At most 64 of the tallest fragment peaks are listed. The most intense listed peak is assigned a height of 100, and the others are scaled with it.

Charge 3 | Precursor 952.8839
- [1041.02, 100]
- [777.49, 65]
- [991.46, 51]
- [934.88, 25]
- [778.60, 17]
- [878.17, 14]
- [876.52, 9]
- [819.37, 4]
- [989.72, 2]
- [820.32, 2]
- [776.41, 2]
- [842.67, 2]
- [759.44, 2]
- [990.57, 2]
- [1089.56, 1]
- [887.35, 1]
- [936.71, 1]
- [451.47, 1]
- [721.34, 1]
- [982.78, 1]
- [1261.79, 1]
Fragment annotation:
ion	m/z
y5	777.49
y6	876.52
y7	989.72
b5	819.37
b15++	878.17
b16++	934.88
b17++	991.46
b18++	1041.02
y5 isotope	778.60
b5 isotope	820.32
y7 isotope	990.57
Best candidate: (tmtpro)-TSVQVPSPANGVIEALLVPDGGK(tmtpro) (60%)

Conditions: The sample is from Homo sapiens. Conditions of this sample: material: cultured cells; health: pancreatic ductal adenocarcinoma (KRAS mutant); extract: total peptides (global proteome); multiplexed conditions: SCH772984 1 uM vs vehicle (DMSO), 1 h and 24 h; fraction: 16. Digestion of the proteins employed trypsin. Mass spectrometer: Orbitrap Fusion Lumos. Fragmentation method: CID. Fragments were measured at unit resolution, so match them within 0.5 m/z.